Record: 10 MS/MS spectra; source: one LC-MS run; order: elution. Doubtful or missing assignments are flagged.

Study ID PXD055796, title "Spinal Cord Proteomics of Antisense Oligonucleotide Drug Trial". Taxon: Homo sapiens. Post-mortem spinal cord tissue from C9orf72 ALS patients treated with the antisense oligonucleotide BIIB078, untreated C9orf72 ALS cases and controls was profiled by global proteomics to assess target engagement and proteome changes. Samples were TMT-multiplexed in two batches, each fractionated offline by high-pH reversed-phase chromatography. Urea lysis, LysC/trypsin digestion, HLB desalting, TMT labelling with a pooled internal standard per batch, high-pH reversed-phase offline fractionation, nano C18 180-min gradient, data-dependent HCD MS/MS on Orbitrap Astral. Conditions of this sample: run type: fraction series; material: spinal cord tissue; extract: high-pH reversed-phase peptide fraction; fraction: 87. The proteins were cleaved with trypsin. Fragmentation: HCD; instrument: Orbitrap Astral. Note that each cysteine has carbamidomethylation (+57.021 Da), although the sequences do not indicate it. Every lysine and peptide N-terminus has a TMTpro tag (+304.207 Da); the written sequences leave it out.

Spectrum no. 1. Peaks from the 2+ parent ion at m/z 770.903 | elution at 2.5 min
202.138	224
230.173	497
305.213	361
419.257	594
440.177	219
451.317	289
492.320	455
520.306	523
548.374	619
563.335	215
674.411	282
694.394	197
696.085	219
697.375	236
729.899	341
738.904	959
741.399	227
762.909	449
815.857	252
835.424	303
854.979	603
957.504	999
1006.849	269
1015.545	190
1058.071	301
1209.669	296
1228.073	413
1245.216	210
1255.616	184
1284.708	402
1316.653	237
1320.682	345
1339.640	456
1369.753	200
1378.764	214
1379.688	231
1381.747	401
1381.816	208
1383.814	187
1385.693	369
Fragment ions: 451.317 -> y1 +K | 419.257 -> b1 +N | 520.306 -> b2 +T | 957.504 -> y5-CH4SO | 738.904 -> precursor-CH4SO++ | 305.213 -> whole tag
Proposed sequence: NTMEM[Oxidation]YK [55%] / NTM[Oxidation]EMYK [35%]
The peaks do not settle the modification site.
Taxon: Homo sapiens; Neutral mass: 1539.791 Da

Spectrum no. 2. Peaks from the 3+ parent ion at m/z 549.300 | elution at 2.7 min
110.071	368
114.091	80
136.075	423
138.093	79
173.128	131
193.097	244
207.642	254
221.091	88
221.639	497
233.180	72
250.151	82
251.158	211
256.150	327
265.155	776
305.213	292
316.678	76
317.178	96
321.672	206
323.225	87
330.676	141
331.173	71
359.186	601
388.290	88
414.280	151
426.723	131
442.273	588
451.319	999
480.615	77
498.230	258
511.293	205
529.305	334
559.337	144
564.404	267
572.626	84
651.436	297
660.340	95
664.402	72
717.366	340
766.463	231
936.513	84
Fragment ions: 451.319 -> y1 +K | 564.404 -> y2 +L | 651.436 -> y3 +S | 766.463 -> y4 +D | 442.273 -> b1 +H | 221.639 -> b1++ | 529.305 -> b2 +S | 265.155 -> b2++ | 660.340 -> b3 +M | 330.676 -> b3++ | 717.366 -> b4 +G | 359.186 -> b4++ | 498.230 -> b6++ +YD | 511.293 -> b2-H2O | 256.150 -> b2-H2O++ | 321.672 -> b3-H2O++ | 414.280 -> a1 | 193.097 -> internal GY-CO | 221.091 -> internal GY | 110.071 -> immonium H | 136.075 -> immonium Y | 305.213 -> whole tag
Proposed sequence: HSMGYDSLK [99%]
Explained intensity: 80%; Taxon: Homo sapiens; Neutral mass: 1644.878 Da

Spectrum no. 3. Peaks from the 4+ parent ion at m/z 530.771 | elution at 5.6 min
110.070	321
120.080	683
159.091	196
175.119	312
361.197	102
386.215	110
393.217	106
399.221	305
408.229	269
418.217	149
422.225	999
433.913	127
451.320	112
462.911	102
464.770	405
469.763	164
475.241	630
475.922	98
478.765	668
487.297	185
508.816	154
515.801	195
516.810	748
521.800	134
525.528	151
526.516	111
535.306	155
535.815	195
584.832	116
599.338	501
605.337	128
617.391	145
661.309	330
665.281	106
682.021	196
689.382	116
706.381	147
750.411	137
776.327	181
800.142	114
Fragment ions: 175.119 -> y1 +R | 361.197 -> y2 +W | 418.217 -> y3 +G | 475.241 -> y4 +G | 661.309 -> y6 +GE | 776.327 -> y7 +D | 605.337 -> b2 +YH | 706.381 -> b3 +T | 422.225 -> b4++ +H | 478.765 -> b5++ +L | 535.306 -> b6++ +L | 599.338 -> b7++ +Q | 469.763 -> b5-H2O++ | 526.516 -> precursor-NH3++++ | 110.070 -> immonium H | 120.080 -> immonium F | 159.091 -> immonium W
Proposed sequence: YHTHLLQFDGEGGWR [99%]
Explained intensity: 57%; Taxon: Homo sapiens; Neutral mass: 2119.055 Da

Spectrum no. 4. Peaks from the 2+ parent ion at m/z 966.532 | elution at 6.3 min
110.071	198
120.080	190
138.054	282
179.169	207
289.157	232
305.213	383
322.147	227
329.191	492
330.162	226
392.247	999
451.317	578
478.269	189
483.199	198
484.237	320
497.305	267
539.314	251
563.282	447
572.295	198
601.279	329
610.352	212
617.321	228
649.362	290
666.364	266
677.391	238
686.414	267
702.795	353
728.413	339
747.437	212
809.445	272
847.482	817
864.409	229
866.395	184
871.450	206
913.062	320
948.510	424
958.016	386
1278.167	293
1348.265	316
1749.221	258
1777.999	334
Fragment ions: 451.317 -> y1 +K | 392.247 -> b1 +S | 677.391 -> b4 +PST | 847.482 -> b6 +GL | 958.016 -> precursor-NH3++ | 305.213 -> whole tag
Proposed sequence: SPSTGLYDNLEK [90%]
Explained intensity: 27%; Taxon: Homo sapiens; Neutral mass: 1931.049 Da

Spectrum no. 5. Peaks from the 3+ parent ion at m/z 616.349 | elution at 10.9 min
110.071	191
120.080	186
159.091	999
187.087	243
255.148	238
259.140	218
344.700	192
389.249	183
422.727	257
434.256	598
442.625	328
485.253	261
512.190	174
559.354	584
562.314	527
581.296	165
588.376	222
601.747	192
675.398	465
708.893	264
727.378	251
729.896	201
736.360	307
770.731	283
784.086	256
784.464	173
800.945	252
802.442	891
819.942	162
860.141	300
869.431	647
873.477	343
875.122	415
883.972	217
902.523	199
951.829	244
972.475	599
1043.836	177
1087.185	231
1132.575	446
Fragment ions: 389.249 -> y3 +ITR | 559.354 -> y5 +GL | 344.700 -> y6++ +E | 802.442 -> y7 +N | 873.477 -> y8 +A | 434.256 -> b1 +E | 562.314 -> b2 +Q | 675.398 -> b3 +L | 259.140 -> y2-NH3 | 485.253 -> internal WLAN | 159.091 -> immonium W
Proposed sequence: EQLWLANEGLITR [99%]
Explained intensity: 40%; Taxon: Homo sapiens; Neutral mass: 1846.025 Da

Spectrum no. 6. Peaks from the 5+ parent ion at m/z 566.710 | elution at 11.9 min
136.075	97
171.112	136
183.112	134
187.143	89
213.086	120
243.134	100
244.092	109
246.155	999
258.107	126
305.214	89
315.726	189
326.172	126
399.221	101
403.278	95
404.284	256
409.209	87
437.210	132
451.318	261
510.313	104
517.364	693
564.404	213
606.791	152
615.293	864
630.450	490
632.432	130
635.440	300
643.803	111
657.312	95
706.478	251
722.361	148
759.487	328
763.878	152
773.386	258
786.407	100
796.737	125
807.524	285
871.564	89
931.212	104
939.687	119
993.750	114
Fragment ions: 246.155 -> y2 +AR | 437.210 -> y8++ | 615.293 -> y12++ | 722.361 -> y14++ +IT | 404.284 -> b1 +V | 517.364 -> b2 +L | 630.450 -> b3 +L | 759.487 -> b4 +E | 657.312 -> y13-NH3++ | 763.878 -> y15-H2O++ | 171.112 -> internal GL | 213.086 -> internal PD | 243.134 -> internal LE | 244.092 -> internal GEG | 258.107 -> internal EAG | 399.221 -> internal EGLV | 305.214 -> whole tag
Proposed sequence: VLLEAGEGLVTITPTTGSDGRPDAR [90%]
Explained intensity: 58%; Taxon: Homo sapiens; Neutral mass: 2828.514 Da

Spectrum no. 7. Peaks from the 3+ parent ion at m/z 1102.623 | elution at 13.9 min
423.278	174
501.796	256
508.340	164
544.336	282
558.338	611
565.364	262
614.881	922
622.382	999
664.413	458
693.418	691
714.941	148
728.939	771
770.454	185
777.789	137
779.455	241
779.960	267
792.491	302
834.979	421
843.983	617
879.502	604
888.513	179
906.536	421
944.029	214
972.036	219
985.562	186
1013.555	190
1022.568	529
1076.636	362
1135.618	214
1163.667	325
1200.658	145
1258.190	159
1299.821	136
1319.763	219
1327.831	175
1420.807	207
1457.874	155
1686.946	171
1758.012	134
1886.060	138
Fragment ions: 508.340 -> y2 +GK | 565.364 -> y3 +G | 622.382 -> y4 +G | 693.418 -> y5 +A | 792.491 -> y6 +V | 906.536 -> y7 +N | 1076.636 -> y9 +GI | 1163.667 -> y10 +S | 1319.763 -> y12 +GV | 1420.807 -> y13 +T | 501.796 -> b6++ | 558.338 -> b7++ +I | 614.881 -> b8++ +I | 1327.831 -> b9 +V | 664.413 -> b9++ | 728.939 -> b10++ +E | 779.455 -> b11++ +T | 1686.946 -> b12 +E | 843.983 -> b12++ | 1758.012 -> b13 +A | 879.502 -> b13++ | 1886.060 -> b14 +Q | 1022.568 -> b16++ +TG | 1200.658 -> b20++ | 1258.190 -> y23-NH3++ | 985.562 -> b6-NH3 | 770.454 -> b11-H2O++ | 834.979 -> b12-H2O++ | 1013.555 -> b16-H2O++ | 1135.618 -> b19-NH3++ | 779.960 -> b11++ isotope
Proposed sequence: RAELVEIIVETEAQTGVSGINVAGGGK [99%]
Explained intensity: 87%; Taxon: Homo sapiens; Neutral mass: 3304.847 Da

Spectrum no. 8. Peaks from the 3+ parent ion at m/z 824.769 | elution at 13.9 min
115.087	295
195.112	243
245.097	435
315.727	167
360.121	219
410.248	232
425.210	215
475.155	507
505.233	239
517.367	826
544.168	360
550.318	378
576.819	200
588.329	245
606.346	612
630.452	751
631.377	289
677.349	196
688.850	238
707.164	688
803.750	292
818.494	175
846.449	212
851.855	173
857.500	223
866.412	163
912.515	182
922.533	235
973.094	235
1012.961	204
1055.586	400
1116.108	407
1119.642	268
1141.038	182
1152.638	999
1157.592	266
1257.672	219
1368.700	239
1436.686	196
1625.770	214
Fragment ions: 505.233 -> y4 | 1055.586 -> y9 | 1152.638 -> y10 +P | 576.819 -> y10++ | 517.367 -> b2 +LV | 630.452 -> b3 +L | 360.121 -> internal PM[Oxidation]D
Proposed sequence: LVLPM[Oxidation]DDSEPPLNLLDNTR [90%]
Explained intensity: 28%; Taxon: Homo sapiens; Neutral mass: 2471.285 Da

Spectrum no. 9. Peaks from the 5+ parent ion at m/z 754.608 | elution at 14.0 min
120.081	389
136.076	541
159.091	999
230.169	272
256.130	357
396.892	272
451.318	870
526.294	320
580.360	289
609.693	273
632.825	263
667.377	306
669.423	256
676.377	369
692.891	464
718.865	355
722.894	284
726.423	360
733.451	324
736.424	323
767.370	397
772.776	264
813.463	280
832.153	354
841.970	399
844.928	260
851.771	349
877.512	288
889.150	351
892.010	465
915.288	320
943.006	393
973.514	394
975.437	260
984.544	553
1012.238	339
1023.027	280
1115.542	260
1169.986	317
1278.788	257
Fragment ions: 451.318 -> y1 +K | 580.360 -> y2 +E | 844.928 -> y11++ | 692.891 -> b10++ | 813.463 -> b12++ +IQ | 841.970 -> b13++ +G | 984.544 -> b15++ +VW | 943.006 -> precursor++++ | 159.091 -> immonium W
Proposed sequence: VVVRPVEDGEIQGVWLLTEVDHWNNEK [90%]
Explained intensity: 31%; Taxon: Homo sapiens; Neutral mass: 3768.004 Da

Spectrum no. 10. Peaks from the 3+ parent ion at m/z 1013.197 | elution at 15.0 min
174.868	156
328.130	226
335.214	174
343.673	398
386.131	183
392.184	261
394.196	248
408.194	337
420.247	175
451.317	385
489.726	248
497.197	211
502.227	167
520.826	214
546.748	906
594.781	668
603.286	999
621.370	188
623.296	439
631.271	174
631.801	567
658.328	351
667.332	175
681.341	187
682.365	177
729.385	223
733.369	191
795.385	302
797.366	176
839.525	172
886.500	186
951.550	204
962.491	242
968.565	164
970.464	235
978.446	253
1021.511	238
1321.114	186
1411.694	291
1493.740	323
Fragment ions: 451.317 -> y1 +K | 839.525 -> y4 +IFQ | 968.565 -> y5 +E | 343.673 -> b3++ +DHE | 408.194 -> b4++ +E | 978.446 -> b5 +Y | 489.726 -> b5++ | 546.748 -> b6++ +N | 603.286 -> b7++ +I | 631.801 -> b8++ +G | 681.341 -> b9++ +V | 795.385 -> b11++ +LD | 951.550 -> y5-NH3 | 797.366 -> b4-H2O | 594.781 -> b7-NH3++ | 623.296 -> b8-NH3++ | 497.197 -> internal YGFE
Proposed sequence: DHEEYNIGVLDIYGFEIFQK [99%]
Explained intensity: 57%; Taxon: Homo sapiens; Neutral mass: 3036.569 Da